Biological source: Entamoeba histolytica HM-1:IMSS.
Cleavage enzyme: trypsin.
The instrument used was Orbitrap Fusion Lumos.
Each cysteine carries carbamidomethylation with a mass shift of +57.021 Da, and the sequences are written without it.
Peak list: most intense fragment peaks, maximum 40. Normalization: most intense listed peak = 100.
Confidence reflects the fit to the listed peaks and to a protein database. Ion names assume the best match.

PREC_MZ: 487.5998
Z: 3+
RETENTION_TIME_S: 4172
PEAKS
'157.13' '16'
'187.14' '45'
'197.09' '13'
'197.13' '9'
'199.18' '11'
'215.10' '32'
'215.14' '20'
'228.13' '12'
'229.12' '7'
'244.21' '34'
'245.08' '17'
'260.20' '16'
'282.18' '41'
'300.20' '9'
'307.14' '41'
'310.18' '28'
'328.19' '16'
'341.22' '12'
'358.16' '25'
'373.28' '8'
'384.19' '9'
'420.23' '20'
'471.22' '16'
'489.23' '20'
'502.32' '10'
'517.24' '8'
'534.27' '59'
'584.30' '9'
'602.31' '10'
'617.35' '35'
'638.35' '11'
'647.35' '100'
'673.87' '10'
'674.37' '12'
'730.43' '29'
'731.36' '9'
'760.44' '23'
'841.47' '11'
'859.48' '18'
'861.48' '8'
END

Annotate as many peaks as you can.
y2 +LK at 260.20, y3 +L at 373.28, y3++ at 187.14, y4 +E at 502.32, y5 +D at 617.35, y6 +L at 730.43, y7 +E at 859.48, b5 at 489.23, b6 +L at 602.31, b7 +E at 731.36, y7-H2O at 841.47, b5-H2O at 471.22, b6-H2O at 584.30, int. ELD at 358.16

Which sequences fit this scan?
DKSGTLELDELLK
Assignment confidence: confident